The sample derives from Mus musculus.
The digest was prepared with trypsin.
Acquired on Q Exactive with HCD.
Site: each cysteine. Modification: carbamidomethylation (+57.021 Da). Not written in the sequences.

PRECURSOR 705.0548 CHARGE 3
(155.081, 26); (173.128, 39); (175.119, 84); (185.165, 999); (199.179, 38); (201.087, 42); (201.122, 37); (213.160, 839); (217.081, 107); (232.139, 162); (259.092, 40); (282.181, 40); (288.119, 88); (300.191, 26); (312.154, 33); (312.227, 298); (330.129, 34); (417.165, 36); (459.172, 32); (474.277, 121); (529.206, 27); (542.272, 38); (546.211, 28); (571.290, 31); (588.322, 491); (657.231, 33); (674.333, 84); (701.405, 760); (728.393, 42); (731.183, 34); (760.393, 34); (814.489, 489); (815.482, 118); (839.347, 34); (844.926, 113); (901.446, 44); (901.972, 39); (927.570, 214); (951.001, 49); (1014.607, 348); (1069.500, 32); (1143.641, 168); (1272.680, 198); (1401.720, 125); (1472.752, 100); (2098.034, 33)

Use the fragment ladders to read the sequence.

The neutral mass of the precursor (m/z 705.0548, 3+) is 2112.143 Da.

Beginning at water plus a proton (19.018), read the y ions from the C-terminus:
y1 175.119: +156.101 = R
y2 232.139: +57.020 = G
y? 474.277: +242.138 = a gap that may be E + L/I, or K + N (this step gives no order)
y? 588.322: +114.045 = N
y? 701.405: +113.083 = L/I
y? 814.489: +113.084 = L/I
y? 927.570: +113.081 = L/I
y? 1014.607: +87.037 = S
y? 1143.641: +129.034 = E
y? 1272.680: +129.039 = E
y? 1401.720: +129.040 = E
y? 1472.752: +71.032 = A
Step from the final y ion to the whole peptide (MH+): 640.40 = a gap, not read here

b series (read from the N-terminus; start 1.007, a proton):
b2 213.160: +212.153 = a gap that may be L/I + V (this step gives no order)
b3 312.227: +99.067 = V

Between the cleavages of b 312.227 and y 1472.752, by the precursor mass: 329.18 = a gap, not read here

Partial sequence: <gap 212.153>V<gap 329.18>AEEESLLLN<gap 242.138>GR. Leu and Ile weigh the same, so both are written L.

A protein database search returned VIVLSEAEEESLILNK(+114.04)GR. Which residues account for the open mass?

The gap of 212.153 is VI, calculated 212.152.
The gap of 329.18 is LSE, calculated 329.159.
The gap of 242.138 is K(+114.04), calculated 242.138.
The peptide's calculated mass is 2112.143 Da.

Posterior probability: 99%
Marked peaks: 175.119: y1 +R | 232.139: y2 +G | 474.277: y3 +K(+114.04) | 588.322: y4 +N | 701.405: y5 +L | 814.489: y6 +I | 927.570: y7 +L | 1014.607: y8 +S | 1143.641: y9 +E | 1272.680: y10 +E | 1401.720: y11 +E | 1472.752: y12 +A | 844.926: y14^2+ +SE | 951.001: y16^2+ +VL | 213.160: b2 +VI | 312.227: b3 +V | 571.290: y4-NH3 | 185.165: a2 | 173.128: internal LS-CO | 201.087: internal EA | 201.122: internal LS | 217.081: internal SE | 259.092: internal EE | 282.181: internal VLS-H2O | 288.119: internal SEA | 300.191: internal VLS | 330.129: internal EAE | 459.172: internal EAEE